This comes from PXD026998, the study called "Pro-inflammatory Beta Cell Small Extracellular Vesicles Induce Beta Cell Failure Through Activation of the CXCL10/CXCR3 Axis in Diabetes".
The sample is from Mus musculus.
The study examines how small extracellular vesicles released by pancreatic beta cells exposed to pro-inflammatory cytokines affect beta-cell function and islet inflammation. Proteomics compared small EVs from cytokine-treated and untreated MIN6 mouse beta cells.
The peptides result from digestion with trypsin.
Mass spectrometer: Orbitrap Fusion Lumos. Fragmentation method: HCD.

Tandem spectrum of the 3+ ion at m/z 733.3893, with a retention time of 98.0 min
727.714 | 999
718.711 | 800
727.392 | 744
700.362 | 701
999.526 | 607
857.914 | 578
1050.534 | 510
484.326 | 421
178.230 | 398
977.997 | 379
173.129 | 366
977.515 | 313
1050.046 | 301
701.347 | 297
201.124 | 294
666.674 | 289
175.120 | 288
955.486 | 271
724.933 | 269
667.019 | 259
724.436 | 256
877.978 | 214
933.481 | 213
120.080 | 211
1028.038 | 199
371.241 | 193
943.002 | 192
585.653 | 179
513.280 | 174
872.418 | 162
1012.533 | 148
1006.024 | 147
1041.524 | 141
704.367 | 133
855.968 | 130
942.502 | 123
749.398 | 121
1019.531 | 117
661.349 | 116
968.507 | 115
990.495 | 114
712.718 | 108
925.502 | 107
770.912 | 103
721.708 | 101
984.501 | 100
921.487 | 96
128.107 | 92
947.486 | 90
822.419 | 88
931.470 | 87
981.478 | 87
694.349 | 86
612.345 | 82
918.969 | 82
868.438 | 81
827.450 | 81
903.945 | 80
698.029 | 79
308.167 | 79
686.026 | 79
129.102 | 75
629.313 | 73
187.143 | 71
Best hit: VTNETLTLTFTVLQDIPVR with a potassium ion in place of a proton (+37.956 Da) (unlocalised) (confidence 0.90)
Organism: Bos taurus
Neutral mass: 2197.146 Da
Peak identities: 175.120 is y(1), 371.241 is y(3), 484.326 is y(4), 977.515 is y(8), 770.912 is y(13) 2+, 827.450 is y(14) 2+, 877.978 is y(15) 2+, 942.502 is y(16) 2+, 999.526 is y(17) 2+, 1050.046 is y(18) 2+, 700.362 is y(18) 3+, 201.124 is b(2), 1041.524 is y(18)-NH3 2+, 173.129 is a(2), 727.392 is prec-H2O 3+, 727.714 is prec-NH3 3+, 120.080 is imm F, 943.002 is y(16) 2+ isotope